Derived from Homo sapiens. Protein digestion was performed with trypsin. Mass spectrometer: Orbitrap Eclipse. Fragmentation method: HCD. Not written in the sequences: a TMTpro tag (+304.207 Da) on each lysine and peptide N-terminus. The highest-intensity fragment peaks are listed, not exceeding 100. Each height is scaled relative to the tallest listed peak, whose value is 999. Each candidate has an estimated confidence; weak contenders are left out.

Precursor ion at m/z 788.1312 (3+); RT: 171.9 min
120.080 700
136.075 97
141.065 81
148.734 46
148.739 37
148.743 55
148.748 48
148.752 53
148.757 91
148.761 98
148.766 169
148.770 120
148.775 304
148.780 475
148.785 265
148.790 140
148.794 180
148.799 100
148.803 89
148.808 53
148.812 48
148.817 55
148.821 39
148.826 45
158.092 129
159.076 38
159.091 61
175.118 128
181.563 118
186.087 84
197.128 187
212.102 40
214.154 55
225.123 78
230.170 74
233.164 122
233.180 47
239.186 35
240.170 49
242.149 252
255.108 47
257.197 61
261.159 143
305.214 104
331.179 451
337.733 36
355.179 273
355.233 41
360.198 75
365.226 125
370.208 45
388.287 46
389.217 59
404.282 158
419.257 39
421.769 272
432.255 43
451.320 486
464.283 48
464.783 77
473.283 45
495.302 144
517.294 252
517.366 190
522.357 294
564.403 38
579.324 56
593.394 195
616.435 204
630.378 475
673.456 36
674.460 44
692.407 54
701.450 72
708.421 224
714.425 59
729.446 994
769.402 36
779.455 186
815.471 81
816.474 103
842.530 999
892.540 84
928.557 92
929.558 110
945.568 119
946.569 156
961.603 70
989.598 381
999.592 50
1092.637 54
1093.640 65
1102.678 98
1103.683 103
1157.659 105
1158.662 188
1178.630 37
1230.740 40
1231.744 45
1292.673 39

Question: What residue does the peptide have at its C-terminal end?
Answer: Arginine, written R.

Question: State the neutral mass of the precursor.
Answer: 2361.372 Da, the result of (m/z minus 1.00728) times 3.

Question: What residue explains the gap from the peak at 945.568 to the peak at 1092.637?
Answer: The difference is 147.069, which corresponds to phenylalanine (F), residue mass 147.068.

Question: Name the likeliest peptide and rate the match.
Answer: {"VLVGGGTGFIGTALTQLLNAR": 0.99}

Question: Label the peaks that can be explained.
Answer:
175.118,y1
360.198,y3
473.283,y4
714.425,y6
815.471,y7
928.557,y8
464.783,y8 2+
999.592,y9
1157.659,y11
404.282,b1
517.366,b2
616.435,b3
673.456,b4
945.568,b8
1092.637,b9
158.092,y1-NH3
120.080,Imm-F
305.214,whole tag
1093.640,b9 M+1

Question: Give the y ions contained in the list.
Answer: y1, y3, y4, y6, y7, y8, y9 and y11.

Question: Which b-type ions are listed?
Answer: b1, b2, b3, b4, b8 and b9.

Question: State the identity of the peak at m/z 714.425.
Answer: mz=714.425; ion=y6; description=the last 6 residues (QLLNAR), charge 1+

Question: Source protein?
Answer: Epimerase family protein SDR39U1 (SDR39U1, Q9NRG7), residues 3 to 23.